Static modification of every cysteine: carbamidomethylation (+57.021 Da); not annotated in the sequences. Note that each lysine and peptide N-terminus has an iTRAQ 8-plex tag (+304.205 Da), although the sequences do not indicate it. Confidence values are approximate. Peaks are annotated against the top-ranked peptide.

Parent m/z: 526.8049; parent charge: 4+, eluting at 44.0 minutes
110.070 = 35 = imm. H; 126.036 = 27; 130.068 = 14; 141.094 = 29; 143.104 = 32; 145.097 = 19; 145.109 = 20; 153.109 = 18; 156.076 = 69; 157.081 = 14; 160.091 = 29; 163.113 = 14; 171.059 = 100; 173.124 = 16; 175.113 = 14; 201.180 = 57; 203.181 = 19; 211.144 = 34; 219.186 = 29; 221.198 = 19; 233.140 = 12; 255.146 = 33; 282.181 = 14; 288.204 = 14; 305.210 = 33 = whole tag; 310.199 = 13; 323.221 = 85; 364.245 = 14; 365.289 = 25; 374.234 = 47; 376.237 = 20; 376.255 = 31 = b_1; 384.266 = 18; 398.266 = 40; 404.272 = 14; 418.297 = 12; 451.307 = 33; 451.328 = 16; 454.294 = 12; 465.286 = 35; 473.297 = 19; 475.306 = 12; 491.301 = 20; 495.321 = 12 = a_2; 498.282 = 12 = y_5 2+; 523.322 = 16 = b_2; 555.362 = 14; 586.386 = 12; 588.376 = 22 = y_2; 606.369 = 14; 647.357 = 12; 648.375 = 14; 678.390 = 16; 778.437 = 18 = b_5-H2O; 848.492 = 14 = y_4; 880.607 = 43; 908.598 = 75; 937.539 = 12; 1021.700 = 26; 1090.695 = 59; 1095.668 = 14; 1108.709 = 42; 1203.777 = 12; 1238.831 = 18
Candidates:
* AFTATLSLFPYHK	fairly confident
Mods: only the fixed ones; Precursor error: -3.5 ppm; Cleavages seen: 5 of 12; Source protein: Nardilysin (Nrdc, Q8BHG1); Residues: 1146-1158; Protein's organism: Mus musculus; Observed mass: 2103.190 Da; Residues whose order the peaks leave open: T3-L8, P10-Y11, H12-K13

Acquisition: Source organism: Mus musculus. The sample: material: cultured fibroblast cells; time: 24 h treatment; medium: DMEM with 10% fetal bovine serum; mixed in run: normal NIH-3T3 and Ras-transformed NIH-3T3 cells treated with vehicle (DMSO), geldanamycin, PU-H71 or pochoxime A. The proteins underwent trypsin digestion. MS/MS acquired on TripleTOF 5600.